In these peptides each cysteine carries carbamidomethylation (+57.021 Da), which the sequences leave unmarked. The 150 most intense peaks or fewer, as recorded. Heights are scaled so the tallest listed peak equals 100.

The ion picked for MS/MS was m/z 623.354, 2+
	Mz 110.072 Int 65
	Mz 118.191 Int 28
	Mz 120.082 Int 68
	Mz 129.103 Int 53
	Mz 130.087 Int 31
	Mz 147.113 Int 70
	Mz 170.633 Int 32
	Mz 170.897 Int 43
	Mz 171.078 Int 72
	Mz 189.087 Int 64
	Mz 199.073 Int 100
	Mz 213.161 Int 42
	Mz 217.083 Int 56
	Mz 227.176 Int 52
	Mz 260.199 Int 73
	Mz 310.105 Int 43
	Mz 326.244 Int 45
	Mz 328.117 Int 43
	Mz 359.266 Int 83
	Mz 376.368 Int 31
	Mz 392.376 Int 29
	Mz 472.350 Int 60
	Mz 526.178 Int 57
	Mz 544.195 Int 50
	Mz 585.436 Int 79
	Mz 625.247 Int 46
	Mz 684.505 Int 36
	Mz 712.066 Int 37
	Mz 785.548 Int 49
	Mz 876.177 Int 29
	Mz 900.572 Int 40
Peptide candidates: {"ESEDTVLLVLK": "almost certain, 99%"}
Calculated mass: 1244.6864 Da | Matched intensity: 64% | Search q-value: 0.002 | Observed mass: 1244.693 Da | Termini: one end was not made by the enzyme | Order not shown by the fragments: E1-S2
Interpreted peaks:
- 147.113: y1 +K
- 260.199: y2 +L
- 359.266: y3 +V
- 472.350: y4 +L
- 585.436: y5 +L
- 684.505: y6 +V
- 785.548: y7 +T
- 900.572: y8 +D
- 217.083: b2 +ES
- 129.103: y1-H2O
- 130.087: y1-NH3
- 199.073: b2-H2O
- 328.117: b3-H2O
- 544.195: b5-H2O
- 189.087: a2
- 213.161: int VL
- 227.176: int LL
- 326.244: int VLL

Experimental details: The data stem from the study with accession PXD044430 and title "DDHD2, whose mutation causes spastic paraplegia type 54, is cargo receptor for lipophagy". The biological material was derived from Homo sapiens. Experimental condition: strain: 293T; material: cell lysate; genotype: FLAG-DDHD2 overexpression; treatment: oleic acid; extract: anti-FLAG immunoprecipitation. The peptides come from proteins digested with trypsin. Data were collected with HCD fragmentation on Orbitrap Fusion Lumos.